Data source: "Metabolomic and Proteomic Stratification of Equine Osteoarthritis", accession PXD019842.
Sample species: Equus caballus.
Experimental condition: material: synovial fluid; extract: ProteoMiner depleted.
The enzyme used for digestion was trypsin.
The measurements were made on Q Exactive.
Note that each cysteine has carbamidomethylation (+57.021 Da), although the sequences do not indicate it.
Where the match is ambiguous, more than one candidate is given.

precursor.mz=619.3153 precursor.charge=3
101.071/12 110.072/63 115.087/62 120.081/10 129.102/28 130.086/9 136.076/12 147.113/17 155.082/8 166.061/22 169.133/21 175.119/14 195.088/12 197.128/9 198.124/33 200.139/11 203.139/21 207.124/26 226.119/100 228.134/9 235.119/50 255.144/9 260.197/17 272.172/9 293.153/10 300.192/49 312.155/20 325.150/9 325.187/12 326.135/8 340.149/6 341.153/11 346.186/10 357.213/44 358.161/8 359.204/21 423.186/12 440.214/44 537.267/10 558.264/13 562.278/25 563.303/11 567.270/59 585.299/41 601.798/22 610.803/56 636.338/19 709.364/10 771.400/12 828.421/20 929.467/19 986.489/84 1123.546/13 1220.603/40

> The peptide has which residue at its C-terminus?
Arginine, i.e. R.

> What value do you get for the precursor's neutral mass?
1854.924 Da, i.e. (m/z − 1.00728) × 3.

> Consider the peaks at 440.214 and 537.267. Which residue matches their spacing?
The separation is 97.053, consistent with proline (P) at residue mass 97.053.

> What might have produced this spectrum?
PQVDPVPHGTGSVPESPR
Match probability: 0.99

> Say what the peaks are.
101.071 imm Q, 110.072 imm H, 169.133 internal PV-CO, 175.119 y1, 195.088 internal HG, 197.128 internal PV, 198.124 a2, 200.139 internal QV-CO, 207.124 internal PH-CO, 226.119 b2, 228.134 internal QV, 235.119 internal PH, 255.144 y2-NH3, 272.172 y2, 293.153 y5++, 312.155 internal VDP, 325.187 b3, 359.204 y3, 423.186 b4-NH3, 440.214 b4, 537.267 b5, 562.278 y11++, 585.299 y5, 601.798 y12-H2O++, 610.803 y12++, 636.338 b6, 771.400 y7, 828.421 y8, 929.467 y9, 986.489 y10, 1123.546 y11, 1220.603 y12

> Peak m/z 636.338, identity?
m/z 636.338 represents b6, namely the first 6 residues (PQVDPV), charge 1+.

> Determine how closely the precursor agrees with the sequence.
The deviation from the calculated m/z of 619.3148 is +0.9 ppm.

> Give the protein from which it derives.
Fibrinogen A-alpha chain (O97641), residues 100 to 117 (other genes whose proteins hold it: 2).